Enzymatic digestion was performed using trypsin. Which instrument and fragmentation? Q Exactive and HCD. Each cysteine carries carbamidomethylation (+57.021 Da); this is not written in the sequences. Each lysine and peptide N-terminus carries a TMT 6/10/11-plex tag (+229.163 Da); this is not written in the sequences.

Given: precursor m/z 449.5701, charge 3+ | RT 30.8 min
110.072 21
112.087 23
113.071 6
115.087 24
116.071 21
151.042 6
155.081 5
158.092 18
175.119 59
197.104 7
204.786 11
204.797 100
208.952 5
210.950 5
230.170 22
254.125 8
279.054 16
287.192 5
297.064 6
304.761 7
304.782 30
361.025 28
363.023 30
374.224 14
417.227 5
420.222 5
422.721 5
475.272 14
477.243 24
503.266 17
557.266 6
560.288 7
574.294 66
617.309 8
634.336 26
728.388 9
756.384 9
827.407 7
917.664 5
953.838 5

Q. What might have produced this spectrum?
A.
1. GSEGGRPGSGTR, firm, 99%

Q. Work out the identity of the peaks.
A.
ion	m/z
imm(R-NH3)	112.087
y1-NH3	158.092
y1	175.119
tag ion	230.170
b1	287.192
b2	374.224
y4	420.222
y9++	422.721
a3	475.272
y5	477.243
b3	503.266
y6-NH3	557.266
b4	560.288
y6	574.294
b5	617.309
b6-NH3	756.384
y9-NH3	827.407